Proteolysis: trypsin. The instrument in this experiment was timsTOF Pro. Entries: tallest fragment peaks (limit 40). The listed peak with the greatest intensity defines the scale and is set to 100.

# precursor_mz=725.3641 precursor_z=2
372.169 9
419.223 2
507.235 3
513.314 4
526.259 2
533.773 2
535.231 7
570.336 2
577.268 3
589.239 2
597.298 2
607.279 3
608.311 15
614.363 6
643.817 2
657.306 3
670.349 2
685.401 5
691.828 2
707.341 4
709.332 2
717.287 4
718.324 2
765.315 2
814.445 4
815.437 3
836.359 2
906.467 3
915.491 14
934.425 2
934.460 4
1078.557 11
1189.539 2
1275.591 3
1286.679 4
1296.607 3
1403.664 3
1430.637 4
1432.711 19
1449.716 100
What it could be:
  YAHYTQ(deam)ATPIAGR: 99%
Chemical formula: C65H96N18O20
Calculated mass: 1448.7048 Da
Matched intensity: 67%
Backbone bonds with an ion: 7 of 12
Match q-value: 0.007
Fragment ions: 372.169 = b3 | 507.235 = a4 | 513.314 = y5 | 535.231 = b4 | 608.311 = y11 2+ | 614.363 = y6 | 685.401 = y7 | 765.315 = b6 | 814.445 = y8 | 836.359 = b7 | 915.491 = y9 | 1078.557 = y10 | 1449.716 = parent